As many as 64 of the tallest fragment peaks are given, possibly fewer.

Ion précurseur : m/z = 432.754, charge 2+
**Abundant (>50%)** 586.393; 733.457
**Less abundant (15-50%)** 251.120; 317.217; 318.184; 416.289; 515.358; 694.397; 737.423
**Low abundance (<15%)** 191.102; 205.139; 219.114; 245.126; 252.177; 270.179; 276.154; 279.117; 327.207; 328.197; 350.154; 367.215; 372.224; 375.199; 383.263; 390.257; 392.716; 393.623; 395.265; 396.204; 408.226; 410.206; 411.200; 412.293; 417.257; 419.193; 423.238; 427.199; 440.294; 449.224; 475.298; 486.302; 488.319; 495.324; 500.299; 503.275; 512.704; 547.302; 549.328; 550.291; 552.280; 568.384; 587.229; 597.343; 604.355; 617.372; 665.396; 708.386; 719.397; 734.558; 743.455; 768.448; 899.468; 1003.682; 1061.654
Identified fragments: 317.217 is y_3 +LGK, 416.289 is y_4 +V, 515.358 is y_5 +V, 586.393 is y_6 +A, 733.457 is y_7 +F, 279.117 is b_2 +MF, 350.154 is b_3 +A, 449.224 is b_4 +V, 251.120 is a_2, 219.114 is int FA, 318.184 is int FAV, 383.263 is int AVVL
Peptide call: MFAVVLGK (99%)
Chemical formula: C41H69N9O9S
Intensity explained: 54%
Cleavages seen: 5 of 7
Taxon: Flavobacterium johnsoniae
Observed mass: 863.493 Da

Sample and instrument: Source organism: Flavobacterium johnsoniae. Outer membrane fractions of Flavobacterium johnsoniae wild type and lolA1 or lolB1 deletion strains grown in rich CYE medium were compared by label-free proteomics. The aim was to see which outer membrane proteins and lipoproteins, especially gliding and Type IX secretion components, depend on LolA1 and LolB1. Digestion: trypsin. The peptides were measured on timsTOF Pro.